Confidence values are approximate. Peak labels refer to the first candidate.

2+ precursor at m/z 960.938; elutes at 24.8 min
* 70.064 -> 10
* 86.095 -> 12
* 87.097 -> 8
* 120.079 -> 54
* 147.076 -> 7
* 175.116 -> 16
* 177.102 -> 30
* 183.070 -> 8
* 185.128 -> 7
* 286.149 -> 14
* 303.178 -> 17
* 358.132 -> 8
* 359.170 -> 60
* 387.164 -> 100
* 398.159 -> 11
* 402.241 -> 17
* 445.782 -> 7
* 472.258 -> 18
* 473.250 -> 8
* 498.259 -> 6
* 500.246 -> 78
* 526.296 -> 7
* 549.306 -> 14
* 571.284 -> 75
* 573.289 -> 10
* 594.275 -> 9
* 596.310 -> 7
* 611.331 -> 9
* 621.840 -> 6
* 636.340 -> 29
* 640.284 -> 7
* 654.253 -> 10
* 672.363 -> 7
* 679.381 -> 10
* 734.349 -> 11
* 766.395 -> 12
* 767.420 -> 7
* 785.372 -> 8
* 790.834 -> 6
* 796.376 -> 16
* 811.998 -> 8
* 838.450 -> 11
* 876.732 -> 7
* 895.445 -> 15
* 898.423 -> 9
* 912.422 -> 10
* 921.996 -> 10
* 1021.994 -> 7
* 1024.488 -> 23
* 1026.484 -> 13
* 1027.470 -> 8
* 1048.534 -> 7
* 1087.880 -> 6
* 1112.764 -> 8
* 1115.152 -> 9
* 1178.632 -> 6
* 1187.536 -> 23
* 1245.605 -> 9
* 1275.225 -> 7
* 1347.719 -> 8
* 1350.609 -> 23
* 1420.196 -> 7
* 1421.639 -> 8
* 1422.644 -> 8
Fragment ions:
m/z 175.116: y1+ +R
m/z 303.178: y2+ +Q
m/z 402.241: y3+ +V
m/z 549.306: y4+ +F
m/z 636.340: y5+ +S
m/z 796.376: y6+ +C(cam)
m/z 895.445: y7+ +V
m/z 1024.488: y8+ +E
m/z 1187.536: y9+ +Y
m/z 594.275: y9++
m/z 1350.609: y10+ +Y
m/z 1421.639: y11+ +A
m/z 387.164: b4+
m/z 500.246: b5+ +L
m/z 571.284: b6+ +A
m/z 734.349: b7+ +Y
m/z 286.149: y2-NH3+
m/z 359.170: a4+
m/z 185.128: LA internal
m/z 86.095: immonium L/I
m/z 120.079: immonium F
m/z 1422.644: y11+ iso1
Proposed peptides: {"(pyro)-QAGFLAYYEVC(cam)SFVQR": "99%"}
Formula: C89H125N21O25S | Intensity explained: 63% | Precursor neutral mass: 1919.861 Da

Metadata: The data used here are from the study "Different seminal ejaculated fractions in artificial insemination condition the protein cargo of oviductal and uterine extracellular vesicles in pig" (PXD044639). The sample under study is from Sus scrofa domesticus. Recorded for this sample: strain: Large White x Landrace crossbred sows; time: day 6 after onset of estrus or insemination; method: Agilent 6550 Q-TOF, reversed-phase C18, positive ESI, auto MS/MS. Peptides were generated by digestion with trypsin. Fragmentation mode: CID.